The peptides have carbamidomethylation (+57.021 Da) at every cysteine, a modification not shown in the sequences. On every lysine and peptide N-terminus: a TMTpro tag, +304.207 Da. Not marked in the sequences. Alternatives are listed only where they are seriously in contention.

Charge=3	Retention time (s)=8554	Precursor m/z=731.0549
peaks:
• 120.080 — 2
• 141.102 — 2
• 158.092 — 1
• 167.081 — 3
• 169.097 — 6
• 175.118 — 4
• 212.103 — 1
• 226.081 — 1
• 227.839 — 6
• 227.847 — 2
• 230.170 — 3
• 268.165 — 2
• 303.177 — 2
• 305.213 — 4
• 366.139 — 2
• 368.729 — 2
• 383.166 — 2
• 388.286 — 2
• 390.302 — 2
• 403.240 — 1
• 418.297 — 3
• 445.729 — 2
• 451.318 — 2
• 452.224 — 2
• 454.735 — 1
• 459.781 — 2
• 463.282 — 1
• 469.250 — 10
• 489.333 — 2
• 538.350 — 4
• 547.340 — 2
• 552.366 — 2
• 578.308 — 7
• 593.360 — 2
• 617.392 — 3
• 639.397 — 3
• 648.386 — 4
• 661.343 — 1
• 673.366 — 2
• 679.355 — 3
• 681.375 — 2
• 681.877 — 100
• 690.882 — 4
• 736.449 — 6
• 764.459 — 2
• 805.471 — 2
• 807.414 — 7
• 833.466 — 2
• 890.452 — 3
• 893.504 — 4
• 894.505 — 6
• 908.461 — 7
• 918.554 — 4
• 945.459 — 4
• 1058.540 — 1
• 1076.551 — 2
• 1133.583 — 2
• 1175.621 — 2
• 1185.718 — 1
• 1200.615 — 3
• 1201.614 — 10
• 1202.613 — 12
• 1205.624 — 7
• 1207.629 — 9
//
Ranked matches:
  GTDTQTPAVLS[Phospho]PSKT (confidence 0.99)
Elemental formula: C79[13C]14H158N19[15N]4O34P | Mass error: -0.1 ppm | Explained intensity: 23% | Protein's organism: Homo sapiens | Neutral mass: 2190.143 Da | Cleavage: one end was not made by the enzyme | Order not fixed by the main ion series: G1-T2, P7-A8, K14-T15
Peaks accounted for:
m/z 268.165: PAV internal
m/z 305.213: tag ion
m/z 368.729: y4++
m/z 403.240: y5-H3PO4++
m/z 452.224: y5++
m/z 459.781: y6-H3PO4++
m/z 463.282: b2
m/z 552.366: y2
m/z 578.308: b3
m/z 593.360: y9-H3PO4++
m/z 617.392: PSK internal
m/z 639.397: y3
m/z 661.343: b4-H2O
m/z 679.355: b4
m/z 736.449: y4
m/z 805.471: y5-H3PO4
m/z 807.414: b5
m/z 890.452: b6-H2O
m/z 908.461: b6
m/z 918.554: y6-H3PO4
m/z 1058.540: b8-H2O
m/z 1076.551: b8
m/z 1175.621: b9
m/z 1185.718: y9-H3PO4

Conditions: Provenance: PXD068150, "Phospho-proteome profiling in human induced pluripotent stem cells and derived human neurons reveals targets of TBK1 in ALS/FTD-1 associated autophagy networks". Sample: Homo sapiens. Conditions of this sample: method: TMTpro 18-plex, Orbitrap HCD MS2. The proteins underwent trypsin digestion. The fragmentation method was HCD.